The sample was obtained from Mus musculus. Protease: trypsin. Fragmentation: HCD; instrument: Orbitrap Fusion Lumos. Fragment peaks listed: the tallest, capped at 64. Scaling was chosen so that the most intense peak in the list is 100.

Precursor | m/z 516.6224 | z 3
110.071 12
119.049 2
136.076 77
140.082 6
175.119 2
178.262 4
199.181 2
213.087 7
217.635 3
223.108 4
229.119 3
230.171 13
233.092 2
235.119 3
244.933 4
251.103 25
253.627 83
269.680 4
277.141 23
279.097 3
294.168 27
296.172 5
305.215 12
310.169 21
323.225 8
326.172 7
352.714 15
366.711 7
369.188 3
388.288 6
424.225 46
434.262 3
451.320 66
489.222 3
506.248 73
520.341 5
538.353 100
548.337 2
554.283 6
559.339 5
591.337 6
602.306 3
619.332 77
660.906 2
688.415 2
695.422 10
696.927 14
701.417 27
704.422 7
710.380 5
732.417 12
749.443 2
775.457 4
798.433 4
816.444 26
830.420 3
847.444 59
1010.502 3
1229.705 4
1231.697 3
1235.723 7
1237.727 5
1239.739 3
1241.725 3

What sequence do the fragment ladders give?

A precursor at m/z 516.6224 with charge 3+ means a neutral mass of 1546.845 Da.

y ladder as read from the C-terminus, with water plus a proton (19.018) as the base:
y1 451.320: +432.302 = K(+304.21)
y2 538.353: +87.033 = S
y3 701.417: +163.064 = Y
y4 816.444: +115.027 = D
Spacing between the final y ion and MH+: 731.41 = a stretch that the mass alone does not identify

b ions in order from the N-terminus, measured from a proton (1.007):
b2 294.168: +293.161 = a gap consistent with H + R
b4 506.248: +212.080 = a gap consistent with D + P
b5 619.332: +113.084 = L/I
b6 732.417: +113.085 = L/I
b7 847.444: +115.027 = D
b8 1010.502: +163.058 = Y
MH+ less water exceeds the last b ion by 519.34, corresponding to a gap consistent with K(+304.21) + S

These singly charged ions give only part of the sequence: <gap 293.161><gap 212.080>LLDYSK(+304.21). L is written for L/I.

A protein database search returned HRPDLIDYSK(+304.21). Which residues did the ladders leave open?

HR accounts for the 293.161 gap (calc. 293.160).
PD accounts for the 212.080 gap (calc. 212.080).
Peptide mass: 1546.843 Da (calculated).

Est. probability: 0.99
Peak identities:
* 110.071 = imm(H)
* 136.076 = imm(Y)
* 213.087 = internal PD
* 223.108 = internal YS-CO
* 229.119 = internal DL
* 233.092 = internal YS-H2O
* 251.103 = internal YS
* 253.627 = b4++
* 269.680 = y2++
* 277.141 = b2-NH3
* 279.097 = internal DY
* 294.168 = b2
* 305.215 = intact tag
* 310.169 = b5++
* 326.172 = internal PDL
* 366.711 = b6++
* 369.188 = internal RPD
* 424.225 = b7++
* 451.320 = y1
* 489.222 = b4-NH3
* 506.248 = b4
* 520.341 = y2-H2O
* 538.353 = y2
* 554.283 = internal PDLID
* 591.337 = a5
* 602.306 = b5-NH3
* 619.332 = b5
* 701.417 = y3
* 704.422 = a6
* 732.417 = b6
* 798.433 = y4-H2O
* 816.444 = y4
* 830.420 = b7-NH3
* 847.444 = b7
* 1010.502 = b8